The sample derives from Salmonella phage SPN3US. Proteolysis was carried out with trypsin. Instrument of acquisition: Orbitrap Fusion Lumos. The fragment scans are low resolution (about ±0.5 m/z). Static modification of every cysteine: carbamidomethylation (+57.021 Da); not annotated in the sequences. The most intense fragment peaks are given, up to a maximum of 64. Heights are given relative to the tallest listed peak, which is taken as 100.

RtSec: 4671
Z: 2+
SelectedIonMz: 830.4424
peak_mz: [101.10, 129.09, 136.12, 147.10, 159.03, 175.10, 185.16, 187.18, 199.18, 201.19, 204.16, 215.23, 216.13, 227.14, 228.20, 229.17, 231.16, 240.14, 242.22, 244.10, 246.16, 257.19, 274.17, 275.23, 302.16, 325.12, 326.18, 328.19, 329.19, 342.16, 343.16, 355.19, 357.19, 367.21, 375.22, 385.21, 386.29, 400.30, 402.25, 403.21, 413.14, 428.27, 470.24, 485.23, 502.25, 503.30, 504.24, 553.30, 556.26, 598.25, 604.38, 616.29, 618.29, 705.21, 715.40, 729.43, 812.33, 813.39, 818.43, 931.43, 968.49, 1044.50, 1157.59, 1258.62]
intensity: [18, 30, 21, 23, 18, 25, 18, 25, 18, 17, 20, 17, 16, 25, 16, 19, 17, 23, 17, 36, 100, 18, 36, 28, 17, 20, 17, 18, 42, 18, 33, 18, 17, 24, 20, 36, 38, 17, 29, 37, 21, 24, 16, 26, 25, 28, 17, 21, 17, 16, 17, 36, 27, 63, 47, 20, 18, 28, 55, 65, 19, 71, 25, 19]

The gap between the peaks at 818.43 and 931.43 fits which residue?
Gap: 113.00 | Match: leucine or isoleucine (L/I) | Residue mass: 113.08

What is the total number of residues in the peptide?
Peptide length = 14 residues.

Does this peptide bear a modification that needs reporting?
No, none to report.

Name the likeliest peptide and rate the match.
CLQTLLLLSQEDAR
Confidence: almost certain
Competing matches: none

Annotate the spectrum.
- 175.10: y1
- 618.29: y5
- 705.21: y6
- 818.43: y7
- 931.43: y8
- 1044.50: y9
- 1157.59: y10
- 1258.62: y11
- 274.17: b2
- 402.25: b3
- 503.30: b4
- 616.29: b5
- 729.43: b6
- 229.17: y2-NH3
- 385.21: b3-NH3
- 485.23: b4-H2O
- 598.25: b5-H2O
- 246.16: y2 or a2

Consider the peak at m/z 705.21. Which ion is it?
The peak at m/z 705.21 is the ion y6, which here means the last 6 residues (SQEDAR), charge 1+.

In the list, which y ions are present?
y1, y5, y6, y7, y8, y9, y10 and y11.